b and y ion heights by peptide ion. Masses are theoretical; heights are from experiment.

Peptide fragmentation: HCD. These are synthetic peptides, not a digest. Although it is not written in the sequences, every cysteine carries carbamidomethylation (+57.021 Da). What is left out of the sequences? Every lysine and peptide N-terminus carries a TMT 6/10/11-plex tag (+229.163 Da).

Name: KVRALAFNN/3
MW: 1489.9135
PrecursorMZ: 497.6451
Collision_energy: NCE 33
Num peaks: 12
133.061 67 y1
247.104 15 y2
294.218 7 b1^2+
394.172 2 y3
421.802 6 b3^2+
457.321 4 b4^2+
513.863 14 b5^2+
549.382 70 b6^2+
587.428 2 b1
622.916 74 b7^2+
679.937 100 b8^2+
1097.756 1 b6

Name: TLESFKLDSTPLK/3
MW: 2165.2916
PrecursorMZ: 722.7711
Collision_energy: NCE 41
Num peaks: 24
331.218 42 b1
376.276 82 y1
444.302 19 b2
489.360 13 y2
573.345 41 b3
582.855 21 b6^2+
586.413 100 y3
639.397 7 b7^2+
660.377 25 b4
680.434 5 y8^2+
687.460 16 y4
696.911 61 b8^2+
740.427 14 b9^2+
753.968 4 y9^2+
774.492 46 y5
790.950 8 b10^2+
797.484 10 y10^2+
807.445 16 b5
862.006 5 y11^2+
889.519 17 y6
918.548 6 y12^2+
1002.603 16 y7
1164.703 7 b6
1392.814 7 b8

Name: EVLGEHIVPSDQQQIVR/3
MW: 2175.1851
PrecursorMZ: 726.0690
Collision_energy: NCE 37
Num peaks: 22
175.119 7 y1
274.187 2 y2
359.213 5 b1
387.271 2 y3
447.748 100 b6^2+
458.281 8 b2
504.290 7 b7^2+
515.330 2 y4
535.783 4 y9^2+
553.824 2 b8^2+
571.365 8 b3
628.387 12 b4
643.389 2 y5
757.429 72 b5
771.447 15 y6
886.474 2 y7
894.488 10 b6
973.506 5 y8
1007.572 1 b7
1070.559 44 y9
1169.627 11 y10
1282.711 2 y11

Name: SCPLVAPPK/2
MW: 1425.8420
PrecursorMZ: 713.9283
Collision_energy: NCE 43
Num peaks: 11
317.202 59 b1
376.276 100 y1
473.328 59 y2
477.233 60 b2
570.381 53 y3
574.286 12 b3
641.418 13 y4
687.370 39 b4
740.487 1 y5
786.438 19 b5
857.475 7 b6

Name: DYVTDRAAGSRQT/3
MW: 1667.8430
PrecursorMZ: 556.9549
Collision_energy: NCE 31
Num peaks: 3
423.731 100 y8^2+
490.256 33 b6^2+
690.353 33 y7